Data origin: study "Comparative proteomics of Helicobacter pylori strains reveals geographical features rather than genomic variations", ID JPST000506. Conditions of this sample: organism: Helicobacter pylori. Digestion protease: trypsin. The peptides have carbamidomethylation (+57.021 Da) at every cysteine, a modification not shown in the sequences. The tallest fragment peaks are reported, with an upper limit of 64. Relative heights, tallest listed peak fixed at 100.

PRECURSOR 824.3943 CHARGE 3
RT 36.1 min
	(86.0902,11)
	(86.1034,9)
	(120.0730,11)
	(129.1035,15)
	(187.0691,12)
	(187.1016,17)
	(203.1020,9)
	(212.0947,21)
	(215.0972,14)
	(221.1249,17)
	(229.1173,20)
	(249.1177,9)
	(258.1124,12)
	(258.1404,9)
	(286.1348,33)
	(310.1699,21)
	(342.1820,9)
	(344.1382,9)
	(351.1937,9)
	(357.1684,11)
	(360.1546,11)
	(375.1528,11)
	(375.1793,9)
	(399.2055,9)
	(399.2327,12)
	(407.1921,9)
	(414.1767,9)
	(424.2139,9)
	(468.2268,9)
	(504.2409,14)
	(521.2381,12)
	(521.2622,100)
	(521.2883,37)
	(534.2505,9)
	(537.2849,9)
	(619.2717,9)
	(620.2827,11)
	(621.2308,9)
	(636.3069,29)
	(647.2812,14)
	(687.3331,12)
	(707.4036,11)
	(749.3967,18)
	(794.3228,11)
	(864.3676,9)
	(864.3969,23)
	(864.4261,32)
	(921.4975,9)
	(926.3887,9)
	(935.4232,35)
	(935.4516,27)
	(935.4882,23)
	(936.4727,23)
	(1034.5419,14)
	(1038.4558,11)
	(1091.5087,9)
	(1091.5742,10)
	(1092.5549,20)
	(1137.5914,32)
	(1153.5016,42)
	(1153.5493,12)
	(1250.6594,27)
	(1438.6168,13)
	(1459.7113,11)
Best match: FTLGDM[Oxidation]ELLDVEGVADIDPNYK via the M+1 peak
How sure: high, 85%
Other candidates: FTLGDMEMLDVEGVANIDPNYK - very low, 5%
Another sequence also explains some of the peaks.
Modifications: oxidation on M6; Molecular formula: C109H168N24O39S; Monoisotopic mass: 2469.1621 Da; Precursor neutral mass: 2470.161 Da (M+1 peak); Stretches of unproven order: F1-T2, L3-D5, M6-E12, Y21-K22
Peaks accounted for (best match): 129.1035 [y1-H2O], 221.1249 [a2], 249.1177 [b2], 286.1348 [int. LGD], 310.1699 [y2], 344.1382 [int. DVE], 357.1684 [int. EGVA], 375.1793 [y6++], 407.1921 [y3-NH3], 424.2139 [y3], 468.2268 [y8++], 504.2409 [y4-NH3], 521.2622 [y4], 534.2505 [b5], 537.2849 [y10-H2O++], 619.2717 [y5-NH3], 620.2827 [y5-NH3 isotope], 636.3069 [y5], 749.3967 [y6], 864.3969 [y7], 935.4516 [y8], 1034.5419 [y9], 1091.5087 [y10], 1153.5493 [y21-NH3++]